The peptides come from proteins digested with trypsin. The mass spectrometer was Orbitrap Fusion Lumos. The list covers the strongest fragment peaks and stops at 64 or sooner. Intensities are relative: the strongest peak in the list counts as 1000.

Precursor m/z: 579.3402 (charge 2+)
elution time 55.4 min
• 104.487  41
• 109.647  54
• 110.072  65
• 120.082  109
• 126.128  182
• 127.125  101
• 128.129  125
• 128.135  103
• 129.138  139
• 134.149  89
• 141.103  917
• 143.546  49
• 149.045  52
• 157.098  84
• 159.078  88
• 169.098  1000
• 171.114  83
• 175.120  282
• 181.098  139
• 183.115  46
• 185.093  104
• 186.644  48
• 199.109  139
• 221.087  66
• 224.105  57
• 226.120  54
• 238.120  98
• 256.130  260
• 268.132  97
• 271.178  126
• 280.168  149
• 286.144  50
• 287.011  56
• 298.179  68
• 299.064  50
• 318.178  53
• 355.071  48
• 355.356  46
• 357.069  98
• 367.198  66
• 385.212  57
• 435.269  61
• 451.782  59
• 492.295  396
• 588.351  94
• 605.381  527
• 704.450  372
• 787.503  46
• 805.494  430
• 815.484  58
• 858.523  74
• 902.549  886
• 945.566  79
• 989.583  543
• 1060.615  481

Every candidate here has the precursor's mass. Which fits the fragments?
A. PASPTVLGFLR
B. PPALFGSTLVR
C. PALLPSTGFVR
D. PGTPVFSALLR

The answer is PASPTVLGFLR, option A. How many b and y ions match? 12 for A, 2 for B, 4 for C and 6 for D.

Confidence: 0.99
Fragment matches:
120.082	imm(F)
141.103	a2
157.098	int SP-28
159.078	int AS
169.098	b2
171.114	int LG
175.120	y1
181.098	int PT-18
185.093	int SP
199.109	int PT
238.120	b3-18
256.130	b3
271.178	y2-17
280.168	int PTV-18
298.179	int PTV
385.212	int SPTV
435.269	y3
451.782	y8(2+)
492.295	y4
588.351	y5-17
605.381	y5
704.450	y6
805.494	y7
902.549	y8
989.583	y9
1060.615	y10